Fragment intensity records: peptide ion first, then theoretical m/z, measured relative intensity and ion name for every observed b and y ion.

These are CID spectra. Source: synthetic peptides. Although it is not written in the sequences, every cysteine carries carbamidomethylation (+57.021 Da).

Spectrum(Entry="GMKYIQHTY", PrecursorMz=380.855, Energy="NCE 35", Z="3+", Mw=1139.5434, mz=np.array([159.086, 182.081, 189.069, 240.617, 274.627, 283.129, 297.159, 317.164, 331.169, 361.189, 412.701, 420.188, 429.718, 476.748, 480.228, 480.242, 542.268, 548.246, 593.312, 661.330, 721.370, 824.394, 858.429]), intensity=np.array([1, 3, 6, 1, 2, 46, 4, 1, 2, 1, 1, 3, 2, 100, 12, 12, 16, 12, 1, 1, 1, 1, 1]), annotation=["b3++", "y1", "b2", "b4++", "y4++", "y2", "b5++", "b3", "y5++", "b6++", "y6++", "y3", "b7++", "y7++", "b4", "b8++", "y8++", "y4", "b5", "y5", "b6", "y6", "b7"])

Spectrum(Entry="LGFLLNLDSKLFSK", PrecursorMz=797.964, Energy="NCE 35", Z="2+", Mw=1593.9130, mz=np.array([234.145, 318.181, 381.213, 412.729, 431.265, 469.271, 494.297, 526.293, 544.349, 551.319, 582.835, 607.861, 622.392, 639.377, 658.392, 681.395, 709.424, 712.911, 724.911, 741.422, 771.476, 824.451, 886.503, 937.535, 973.535, 1051.578, 1101.630, 1164.662, 1214.714, 1277.746, 1361.783, 1424.815, 1448.815, 1481.836]), intensity=np.array([4, 26, 15, 1, 17, 1, 15, 4, 8, 1, 9, 1, 6, 15, 6, 1, 37, 26, 3, 12, 9, 42, 9, 36, 2, 100, 10, 55, 18, 8, 23, 1, 7, 1]), annotation=["y2", "b3", "y3", "y7++", "b4", "y8++", "y4", "y9++", "b5", "b10++", "y10++", "b11++", "y5", "y11++", "b6", "b12++", "y6", "y12++", "b13++", "y13++", "b7", "y7", "b8", "y8", "b9", "y9", "b10", "y10", "b11", "y11", "b12", "y12", "b13", "y13"])

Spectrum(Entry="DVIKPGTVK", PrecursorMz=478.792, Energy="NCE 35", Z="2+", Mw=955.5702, mz=np.array([147.113, 215.103, 246.181, 251.155, 315.203, 328.187, 347.229, 356.205, 371.745, 404.250, 421.279, 456.282, 501.303, 553.334, 610.356, 629.398, 711.404, 742.482, 810.472, 841.551]), intensity=np.array([7, 37, 3, 1, 2, 10, 1, 1, 63, 2, 41, 5, 100, 1, 1, 68, 4, 77, 13, 1]), annotation=["y1", "b2", "y2", "y5++", "y6++", "b3", "y3", "b7++", "y7++", "y4", "y8++", "b4", "y5", "b5", "b6", "y6", "b7", "y7", "b8", "y8"])

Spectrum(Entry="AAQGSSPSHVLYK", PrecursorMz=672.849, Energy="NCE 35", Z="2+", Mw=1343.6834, mz=np.array([271.140, 310.176, 328.162, 373.713, 412.188, 415.194, 422.240, 423.260, 502.226, 509.272, 518.265, 522.329, 537.783, 599.278, 601.812, 637.330, 659.388, 686.310, 746.420, 823.369, 843.472, 922.438, 930.504, 1017.536, 1035.522, 1074.558, 1198.585, 1202.616, 1273.654]), intensity=np.array([4, 27, 4, 1, 1, 5, 8, 31, 7, 3, 9, 18, 8, 5, 47, 27, 12, 2, 5, 8, 100, 32, 59, 38, 48, 73, 39, 2, 1]), annotation=["b3", "y2", "b4", "y6++", "b9++", "b5", "y7++", "y3", "b6", "y9++", "b11++", "y4", "y10++", "b7", "y11++", "y12++", "y5", "b8", "y6", "b9", "y7", "b10", "y8", "y9", "b11", "y10", "b12", "y11", "y12"])

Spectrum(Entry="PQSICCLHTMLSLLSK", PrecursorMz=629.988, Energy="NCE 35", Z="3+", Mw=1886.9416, mz=np.array([226.119, 234.145, 274.176, 313.151, 347.229, 396.238, 426.235, 460.313, 498.723, 515.292, 547.345, 549.247, 571.834, 586.265, 614.767, 651.849, 660.429, 671.309, 714.825, 731.864, 746.296, 771.367, 788.406, 791.470, 827.909, 831.922, 859.380, 892.517, 895.952, 996.439, 1029.576, 1097.487, 1142.660, 1302.691, 1341.611, 1428.643, 1462.721, 1541.727]), intensity=np.array([9, 3, 1, 2, 2, 1, 2, 3, 5, 7, 4, 6, 2, 5, 5, 3, 4, 2, 3, 14, 1, 3, 11, 6, 3, 100, 3, 11, 11, 1, 4, 1, 1, 1, 1, 1, 1, 1]), annotation=["b2", "y2", "y5++", "b3", "y3", "y7++", "b4", "y4", "b8++", "y9++", "y5", "b9++", "y10++", "b5", "b10++", "y11++", "y6", "b11++", "b12++", "y12++", "b6", "b13++", "y13++", "y7", "b14++", "y14++", "b7", "y8", "y15++", "b8", "y9", "b9", "y10", "y11", "b11", "b12", "y12", "b13"])

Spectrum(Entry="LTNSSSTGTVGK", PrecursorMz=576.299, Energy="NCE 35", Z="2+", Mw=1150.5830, mz=np.array([204.134, 215.139, 303.203, 325.179, 329.182, 368.695, 404.250, 412.211, 416.214, 461.272, 469.233, 503.246, 519.757, 562.320, 590.278, 649.352, 691.326, 736.384, 748.347, 823.416, 849.395, 937.458, 948.463, 1005.485, 1038.506]), intensity=np.array([11, 23, 9, 1, 5, 1, 8, 2, 18, 20, 24, 9, 20, 18, 2, 36, 1, 51, 4, 31, 4, 100, 13, 4, 6]), annotation=["y2", "b2", "y3", "y7++", "b3", "y8++", "y4", "y9++", "b4", "y5", "y10++", "b5", "y11++", "y6", "b6", "y7", "b7", "y8", "b8", "y9", "b9", "y10", "b10", "b11", "y11"])

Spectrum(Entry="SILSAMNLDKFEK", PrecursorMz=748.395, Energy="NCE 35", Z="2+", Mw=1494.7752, mz=np.array([276.155, 314.207, 390.219, 401.239, 423.224, 447.240, 472.277, 537.287, 548.279, 551.319, 591.795, 603.317, 610.821, 648.337, 666.346, 675.342, 704.879, 717.360, 779.430, 830.444, 893.473, 945.471, 1024.513, 1073.566, 1095.550, 1182.582, 1220.634, 1295.666, 1349.677, 1408.750]), intensity=np.array([3, 5, 1, 3, 14, 1, 5, 1, 9, 31, 40, 4, 2, 100, 15, 3, 6, 10, 11, 7, 33, 10, 43, 4, 26, 41, 10, 17, 17, 1]), annotation=["y2", "b3", "y6++", "b4", "y3", "y7++", "b5", "b10++", "y9++", "y4", "y10++", "b6", "b11++", "y11++", "y5", "b12++", "y12++", "b7", "y6", "b8", "y7", "b9", "y8", "b10", "y9", "y10", "b11", "y11", "b12", "y12"])

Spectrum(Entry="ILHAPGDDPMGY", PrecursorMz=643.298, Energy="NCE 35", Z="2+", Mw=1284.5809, mz=np.array([182.081, 227.175, 239.103, 295.176, 364.234, 370.143, 410.203, 435.271, 458.730, 467.196, 524.250, 530.214, 532.324, 552.761, 582.223, 586.756, 589.346, 697.250, 704.373, 754.271, 819.400, 851.324, 916.452, 922.361, 1047.493, 1059.420, 1104.514, 1172.504]), intensity=np.array([1, 1, 17, 1, 11, 5, 1, 26, 20, 69, 55, 3, 4, 100, 15, 1, 2, 1, 19, 2, 74, 31, 10, 7, 48, 6, 16, 1]), annotation=["y1", "b2", "y2", "b6++", "b3", "y3", "b8++", "b4", "b9++", "y4", "b10++", "y10++", "b5", "b11++", "y5", "y11++", "b6", "y6", "b7", "y7", "b8", "y8", "b9", "y9", "b10", "y10", "b11", "y11"])